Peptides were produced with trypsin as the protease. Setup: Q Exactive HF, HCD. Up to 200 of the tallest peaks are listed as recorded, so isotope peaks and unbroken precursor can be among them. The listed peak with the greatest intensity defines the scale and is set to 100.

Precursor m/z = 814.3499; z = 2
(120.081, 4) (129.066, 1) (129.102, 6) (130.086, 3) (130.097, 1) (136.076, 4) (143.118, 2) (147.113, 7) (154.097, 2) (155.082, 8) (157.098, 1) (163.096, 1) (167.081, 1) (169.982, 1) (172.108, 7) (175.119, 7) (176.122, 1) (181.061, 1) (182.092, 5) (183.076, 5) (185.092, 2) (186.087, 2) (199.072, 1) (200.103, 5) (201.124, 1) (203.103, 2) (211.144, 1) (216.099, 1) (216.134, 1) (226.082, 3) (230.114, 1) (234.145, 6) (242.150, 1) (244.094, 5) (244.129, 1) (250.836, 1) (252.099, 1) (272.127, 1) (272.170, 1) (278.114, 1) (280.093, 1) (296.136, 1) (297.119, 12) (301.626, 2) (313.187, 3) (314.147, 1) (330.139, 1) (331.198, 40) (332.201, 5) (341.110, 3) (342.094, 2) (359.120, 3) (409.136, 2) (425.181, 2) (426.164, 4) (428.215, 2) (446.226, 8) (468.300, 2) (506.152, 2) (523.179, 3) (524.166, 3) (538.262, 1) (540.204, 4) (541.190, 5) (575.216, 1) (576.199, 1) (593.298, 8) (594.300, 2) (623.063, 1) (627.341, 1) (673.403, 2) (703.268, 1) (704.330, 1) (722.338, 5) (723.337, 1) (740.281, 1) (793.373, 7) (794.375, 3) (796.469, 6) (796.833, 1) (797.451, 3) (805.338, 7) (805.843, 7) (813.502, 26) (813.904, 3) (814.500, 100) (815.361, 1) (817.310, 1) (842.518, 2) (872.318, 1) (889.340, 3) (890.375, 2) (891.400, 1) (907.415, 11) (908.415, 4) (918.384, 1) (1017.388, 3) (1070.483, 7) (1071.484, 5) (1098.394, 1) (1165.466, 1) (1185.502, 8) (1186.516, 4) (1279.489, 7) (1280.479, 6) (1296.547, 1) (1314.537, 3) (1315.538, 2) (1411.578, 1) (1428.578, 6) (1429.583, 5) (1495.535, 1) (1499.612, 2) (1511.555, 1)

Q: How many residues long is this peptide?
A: Residue count: 14.

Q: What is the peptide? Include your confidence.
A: {"QANEDYNAEFDPSK": "confident, 99%"}

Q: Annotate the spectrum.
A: immonium F (120.081), y1-H2O (129.102), y1-NH3 (130.086), immonium Y (136.076), y1 (147.113), PS-CO internal (157.098), PS-H2O internal (167.081), a2 (172.108), b2-H2O (182.092), b2-NH3 (183.076), PS internal (185.092), AN internal (186.087), b2 (200.103), NE-CO internal (216.099), y2-H2O (216.134), NE-H2O internal (226.082), y2 (234.145), NE internal (244.094), YN internal (278.114), b3-H2O (296.136), b3-NH3 (297.119), y3-H2O (313.187), b3 (314.147), y3 (331.198), y3 13C (332.201), NED-H2O internal (341.110), NED internal (359.120), b4-H2O (425.181), b4-NH3 (426.164), y4-H2O (428.215), y4 (446.226), b5-H2O (540.204), b5-NH3 (541.190), y5 (593.298), y5 13C (594.300), b6-H2O (703.268), y6-H2O (704.330), y6 (722.338), y6 13C (723.337), y7 (793.373), y7 13C (794.375), parent-H2O 2+ (805.338), parent-H2O 2+ 13C (805.843), b7-H2O (817.310), b8-NH3 (889.340), y8-NH3 (890.375), y8 (907.415), y8 13C (908.415), b9-H2O (1017.388), y9 (1070.483), y9 13C (1071.484), y10 (1185.502), y10 13C (1186.516), b11-H2O (1279.489), y11-H2O (1296.547), y11 (1314.537), y11 13C (1315.538), y12-NH3 (1411.578), y12 (1428.578), y12 13C (1429.583), y13 (1499.612)

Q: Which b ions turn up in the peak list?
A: b2 and b3.

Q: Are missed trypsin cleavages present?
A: Count: 0.

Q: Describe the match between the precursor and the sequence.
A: The expected m/z is 814.3472, making the error +3.3 ppm.

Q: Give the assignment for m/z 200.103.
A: That peak, m/z 200.103, is b2: the first 2 residues (QA), charge 1+.